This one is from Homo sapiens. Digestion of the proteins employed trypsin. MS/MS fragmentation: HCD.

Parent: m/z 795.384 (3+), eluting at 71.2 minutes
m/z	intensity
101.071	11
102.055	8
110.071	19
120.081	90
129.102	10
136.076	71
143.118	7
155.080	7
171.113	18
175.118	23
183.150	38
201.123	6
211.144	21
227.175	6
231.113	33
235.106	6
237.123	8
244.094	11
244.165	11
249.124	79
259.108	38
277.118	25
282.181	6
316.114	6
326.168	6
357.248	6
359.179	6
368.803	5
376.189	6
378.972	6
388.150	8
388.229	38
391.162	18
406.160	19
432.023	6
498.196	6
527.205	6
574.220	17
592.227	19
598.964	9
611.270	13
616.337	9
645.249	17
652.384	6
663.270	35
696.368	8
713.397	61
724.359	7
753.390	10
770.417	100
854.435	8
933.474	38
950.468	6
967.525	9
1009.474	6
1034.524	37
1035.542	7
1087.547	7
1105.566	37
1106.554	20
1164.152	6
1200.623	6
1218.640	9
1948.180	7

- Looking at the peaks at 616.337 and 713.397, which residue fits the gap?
  The distance between the peaks is 97.060, which fits the residue mass of proline (P), 97.053.

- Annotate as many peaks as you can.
  Imm-Q 101.071 | a1 102.055 | Imm-F 120.081 | Imm-Y 136.076 | GP internal 155.080 | y1 175.118 | PL-CO internal 183.150 | PL internal 211.144 | LL internal 227.175 | QD internal 244.094 | a2 249.124 | b2-H2O 259.108 | b2 277.118 | EAD internal 316.114 | PLD internal 326.168 | b3-H2O 388.150 | y3 388.229 | FQD internal 391.162 | b3 406.160 | b5-H2O 574.220 | b5 592.227 | y5 616.337 | b6-H2O 645.249 | b6 663.270 | y6-NH3 696.368 | y6 713.397 | y7-NH3 753.390 | y7 770.417 | y8 933.474 | y9 1034.524 | y10-H2O 1087.547 | y10 1105.566 | y11-H2O 1200.623 | y11 1218.640

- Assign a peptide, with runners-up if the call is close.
  [Acetyl]-SFEADAFQDLLATYGPLDNVR
Chance of being right: 0.99
Competing matches: n/a

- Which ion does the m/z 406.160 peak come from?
  Peak m/z 406.160 -> b3: the first 3 residues (SFE), charge 1+.

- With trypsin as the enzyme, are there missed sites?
  No missed cleavages.